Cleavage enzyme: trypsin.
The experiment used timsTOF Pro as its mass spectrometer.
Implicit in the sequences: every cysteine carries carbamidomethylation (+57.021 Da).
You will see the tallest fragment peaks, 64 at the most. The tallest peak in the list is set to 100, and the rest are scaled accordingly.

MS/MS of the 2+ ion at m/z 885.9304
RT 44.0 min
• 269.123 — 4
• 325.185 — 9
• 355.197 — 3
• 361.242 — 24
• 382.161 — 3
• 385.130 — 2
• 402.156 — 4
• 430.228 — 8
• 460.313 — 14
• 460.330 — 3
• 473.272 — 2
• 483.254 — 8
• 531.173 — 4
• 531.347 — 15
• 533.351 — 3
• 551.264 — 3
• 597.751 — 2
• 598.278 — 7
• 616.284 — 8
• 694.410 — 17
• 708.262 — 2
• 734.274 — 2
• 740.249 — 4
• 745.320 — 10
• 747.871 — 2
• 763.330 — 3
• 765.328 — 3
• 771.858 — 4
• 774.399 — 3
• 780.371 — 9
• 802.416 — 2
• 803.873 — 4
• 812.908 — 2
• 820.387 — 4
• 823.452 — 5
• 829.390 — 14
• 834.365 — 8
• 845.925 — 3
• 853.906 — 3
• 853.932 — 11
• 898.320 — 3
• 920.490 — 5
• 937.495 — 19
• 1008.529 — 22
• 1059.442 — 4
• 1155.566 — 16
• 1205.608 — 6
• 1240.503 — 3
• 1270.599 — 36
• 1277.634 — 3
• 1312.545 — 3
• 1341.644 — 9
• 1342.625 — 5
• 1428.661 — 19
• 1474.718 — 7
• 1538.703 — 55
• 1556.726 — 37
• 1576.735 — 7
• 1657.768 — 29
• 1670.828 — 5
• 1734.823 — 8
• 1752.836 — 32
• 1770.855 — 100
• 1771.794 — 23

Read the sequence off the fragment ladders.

From precursor m/z 885.9304 and charge 2+, the neutral mass comes to 1769.846 Da.

y ions, from the C-terminus, starting at water plus a proton (19.018):
y? 361.242: +342.224 = unidentified residues
y? 460.313: +99.071 = V
y? 531.347: +71.034 = A
y? 694.410: +163.063 = Y
y? 823.452: +129.042 = E
y? 937.495: +114.043 = N
y? 1008.529: +71.034 = A
y? 1155.566: +147.037 = M(+15.99)
y? 1270.599: +115.033 = D
y? 1341.644: +71.045 = A
y? 1428.661: +87.017 = S
y? 1556.726: +128.065 = Q
y? 1657.768: +101.042 = T
Beyond the last y ion, up to the whole peptide (MH+): 113.09 = L/I

b fragments, read from the N-terminus, starting with one proton (1.007):
b? 430.228: +429.221 = unidentified residues
b? 616.284: +186.056 = perhaps A + D, or E + G (order unknown)
b? 763.330: +147.046 = M(+15.99)
b? 834.365: +71.035 = A
b? 1240.503: +406.138 = unidentified residues

Sequence with mass gaps: LTQSADM[Oxidation]ANEYAV{342.224}. L stands for leucine or isoleucine, which have the same mass.

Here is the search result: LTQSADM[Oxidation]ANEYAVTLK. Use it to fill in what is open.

Gap 342.224 -> TLK (342.227)
Its calculated mass is 1769.851 Da, and the precursor gives 1769.846.

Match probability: 99%
Fragment ions: 361.242 y_3 | 460.313 y_4 | 531.347 y_5 | 694.410 y_6 | 823.452 y_7 | 937.495 y_8 | 1008.529 y_9 | 1155.566 y_10 | 1270.599 y_11 | 1341.644 y_12 | 1428.661 y_13 | 1556.726 y_14 | 1657.768 y_15 | 829.390 y_15++ | 430.228 b_4 | 616.284 b_6 | 763.330 b_7 | 834.365 b_8 | 1240.503 b_11 | 1277.634 y_12-CH4SO | 1538.703 y_14-H2O | 820.387 y_15-H2O++ | 325.185 b_3-H2O | 483.254 b_5-H2O | 598.278 b_6-H2O | 745.320 b_7-H2O | 1059.442 b_10-H2O | 853.932 parent-CH4SO++ | 1770.855 parent